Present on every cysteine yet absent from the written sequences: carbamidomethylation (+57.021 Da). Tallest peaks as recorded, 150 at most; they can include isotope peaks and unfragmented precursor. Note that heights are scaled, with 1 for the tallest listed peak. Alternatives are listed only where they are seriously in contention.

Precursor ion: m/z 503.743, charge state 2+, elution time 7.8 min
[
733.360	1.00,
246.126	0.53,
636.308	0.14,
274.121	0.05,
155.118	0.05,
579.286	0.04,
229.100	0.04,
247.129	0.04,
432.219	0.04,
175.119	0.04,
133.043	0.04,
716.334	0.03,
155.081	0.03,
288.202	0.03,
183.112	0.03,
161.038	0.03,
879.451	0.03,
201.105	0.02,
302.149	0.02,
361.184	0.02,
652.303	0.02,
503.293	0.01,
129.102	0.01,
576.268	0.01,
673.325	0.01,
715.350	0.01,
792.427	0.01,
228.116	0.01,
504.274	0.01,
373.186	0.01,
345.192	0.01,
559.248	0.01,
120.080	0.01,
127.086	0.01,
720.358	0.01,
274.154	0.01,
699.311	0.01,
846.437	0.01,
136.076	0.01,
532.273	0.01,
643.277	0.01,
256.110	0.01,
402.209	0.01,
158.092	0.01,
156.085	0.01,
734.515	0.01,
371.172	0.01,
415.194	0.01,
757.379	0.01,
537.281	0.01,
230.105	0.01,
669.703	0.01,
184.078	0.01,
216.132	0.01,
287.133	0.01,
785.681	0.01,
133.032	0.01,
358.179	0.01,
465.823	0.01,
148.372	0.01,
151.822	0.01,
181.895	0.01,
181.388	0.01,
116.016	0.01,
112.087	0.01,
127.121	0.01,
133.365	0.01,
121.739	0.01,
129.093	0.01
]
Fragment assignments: 733.360 y7, 246.126 a2, 636.308 y6, 274.121 b2, 579.286 y5, 247.129 a2 M+1, 432.219 y4, 175.119 y1, 133.043 a1, 716.334 y7-NH3, 155.081 int(PG), 302.149 int(PGF), 361.184 y3, 715.350 y7-H2O, 373.186 int(PGFA), 559.248 int(PGFAGE), 120.080 imm F, 127.086 int(PG-CO), 846.437 y8, 256.110 b2-H2O, 158.092 y1-NH3, 156.085 int(PG) M+1, 371.172 b3, 415.194 y4-NH3, 287.133 y2-NH3, 358.179 y7-H2O^2, 112.087 imm R-NH3
Candidate peptides:
  CLPGFAGER | almost certain, 99%
Chemical formula: C43H67N13O13S
Calculated mass: 1005.4702 Da
Matched intensity: 84%
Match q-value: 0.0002
Order not fixed by the main ion series: G7-E8

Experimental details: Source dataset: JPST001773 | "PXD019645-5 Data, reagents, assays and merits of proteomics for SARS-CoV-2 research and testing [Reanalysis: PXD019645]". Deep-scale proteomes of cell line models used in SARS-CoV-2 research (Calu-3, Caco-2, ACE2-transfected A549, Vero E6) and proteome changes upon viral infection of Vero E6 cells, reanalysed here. The digesting enzyme was trypsin. Measured on Orbitrap Fusion Lumos.